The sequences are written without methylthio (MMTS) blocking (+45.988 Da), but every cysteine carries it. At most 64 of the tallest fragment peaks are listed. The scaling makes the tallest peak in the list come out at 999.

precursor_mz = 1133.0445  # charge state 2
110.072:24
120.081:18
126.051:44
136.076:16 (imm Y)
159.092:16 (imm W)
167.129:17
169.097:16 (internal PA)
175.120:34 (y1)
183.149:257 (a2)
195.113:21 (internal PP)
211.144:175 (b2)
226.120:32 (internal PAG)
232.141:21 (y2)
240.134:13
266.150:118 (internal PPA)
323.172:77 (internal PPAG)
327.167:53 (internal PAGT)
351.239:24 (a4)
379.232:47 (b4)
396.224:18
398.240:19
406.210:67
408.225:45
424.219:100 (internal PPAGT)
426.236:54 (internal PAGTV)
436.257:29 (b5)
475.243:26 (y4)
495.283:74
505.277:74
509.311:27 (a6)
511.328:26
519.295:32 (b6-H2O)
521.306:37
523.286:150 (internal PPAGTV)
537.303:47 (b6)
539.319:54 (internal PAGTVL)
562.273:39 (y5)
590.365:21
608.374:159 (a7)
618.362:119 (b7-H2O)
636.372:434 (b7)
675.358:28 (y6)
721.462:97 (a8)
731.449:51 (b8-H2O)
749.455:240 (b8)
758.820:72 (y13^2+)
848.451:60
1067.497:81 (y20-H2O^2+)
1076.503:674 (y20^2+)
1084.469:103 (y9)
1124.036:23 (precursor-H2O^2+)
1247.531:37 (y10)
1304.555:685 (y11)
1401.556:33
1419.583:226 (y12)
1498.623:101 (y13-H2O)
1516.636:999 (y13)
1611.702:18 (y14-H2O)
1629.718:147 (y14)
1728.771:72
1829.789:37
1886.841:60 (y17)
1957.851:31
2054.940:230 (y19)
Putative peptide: LPPAGTVLPN[Deamidated]GYPCYLSGWGR [near certain, 99%]
Modifications: deamidation on N10 | Elemental formula: C104H153N25O28S2 | Calculated monoisotopic mass: 2264.0758 Da | Error: -0.6 ppm | Source protein: Chymotrypsin like elastase 3B (CELA3B, A0A8V0YWP8) | Location: 192-212 | Observed mass: 2264.074 Da | Order taken from the database: P3-A4, P13-Y15, G18-W19

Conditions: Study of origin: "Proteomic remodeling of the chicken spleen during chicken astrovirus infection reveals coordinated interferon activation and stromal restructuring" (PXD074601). Species: Gallus gallus. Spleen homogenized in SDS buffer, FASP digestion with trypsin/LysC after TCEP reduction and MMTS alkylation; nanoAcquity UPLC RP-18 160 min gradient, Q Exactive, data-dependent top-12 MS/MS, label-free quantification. Recorded for this sample: strain: specific-pathogen-free White Leghorn; material: spleen; time: 4 days post-infection. Digestion of the proteins employed trypsin. Note that the instrument was Q Exactive.